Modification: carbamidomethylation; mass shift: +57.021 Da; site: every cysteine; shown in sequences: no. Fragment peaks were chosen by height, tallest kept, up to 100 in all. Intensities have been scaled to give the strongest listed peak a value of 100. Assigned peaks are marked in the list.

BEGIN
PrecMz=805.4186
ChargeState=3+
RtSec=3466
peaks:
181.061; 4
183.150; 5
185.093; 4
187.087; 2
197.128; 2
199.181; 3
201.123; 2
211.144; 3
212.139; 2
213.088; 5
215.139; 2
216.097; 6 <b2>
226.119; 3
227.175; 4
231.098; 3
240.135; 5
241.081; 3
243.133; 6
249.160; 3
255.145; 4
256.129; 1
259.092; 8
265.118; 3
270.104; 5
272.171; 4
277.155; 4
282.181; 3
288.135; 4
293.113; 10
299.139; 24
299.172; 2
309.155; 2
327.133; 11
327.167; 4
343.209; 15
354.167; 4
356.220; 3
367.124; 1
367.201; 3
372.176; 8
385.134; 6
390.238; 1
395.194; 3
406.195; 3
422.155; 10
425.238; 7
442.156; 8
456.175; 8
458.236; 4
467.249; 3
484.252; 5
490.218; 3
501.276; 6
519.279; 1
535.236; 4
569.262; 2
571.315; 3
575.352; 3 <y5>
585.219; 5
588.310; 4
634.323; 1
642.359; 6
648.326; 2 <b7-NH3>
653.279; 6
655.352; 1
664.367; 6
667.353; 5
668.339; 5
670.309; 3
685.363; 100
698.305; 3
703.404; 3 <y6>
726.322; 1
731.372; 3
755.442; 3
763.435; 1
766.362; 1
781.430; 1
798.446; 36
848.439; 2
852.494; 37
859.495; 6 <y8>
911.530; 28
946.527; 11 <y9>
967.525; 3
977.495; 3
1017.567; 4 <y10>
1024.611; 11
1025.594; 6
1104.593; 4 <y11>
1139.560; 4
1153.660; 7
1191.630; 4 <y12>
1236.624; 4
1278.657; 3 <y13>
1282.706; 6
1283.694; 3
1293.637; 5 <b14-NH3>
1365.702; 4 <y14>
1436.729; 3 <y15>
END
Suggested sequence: SQPAAPIVDVASSSSASGVQSSLLR [good]
Monoisotopic mass: 2413.2449 Da | Precursor mass error: -4.5 ppm | Intensity explained: 9% | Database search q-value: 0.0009 | Source protein: Uncharacterized protein (LMXM_09_0760, E9AMS7) | Protein's organism: Leishmania mexicana | Stretches of unproven order: S1-Q2, P3-V10, G18-V19, S21-R25
Probable co-eluting peptide: YYEELLLPSPSAAR, charge 2, m/z 804.92; its peaks: b2 327.133, b3 456.175, y5 501.276, b4 585.219, y6 588.310, y7 685.363, b5 698.305, y8 798.446, y9 911.530, y10 1024.611, y11 1153.660

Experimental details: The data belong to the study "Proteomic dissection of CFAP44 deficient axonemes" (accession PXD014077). Taxonomy: Leishmania mexicana MHOM/GT/2001/U1103. Experimental condition: strain: MHOM/GT/2001/U1103 Cas9 T7; material: flagellar skeletons (axonemes) of promastigotes; genotype: parental (Cas9 T7); extract: detergent- and salt-insoluble flagellar skeleton fraction. The protein sample was treated with trypsin for digestion. Instrument and fragmentation method: Q Exactive, HCD.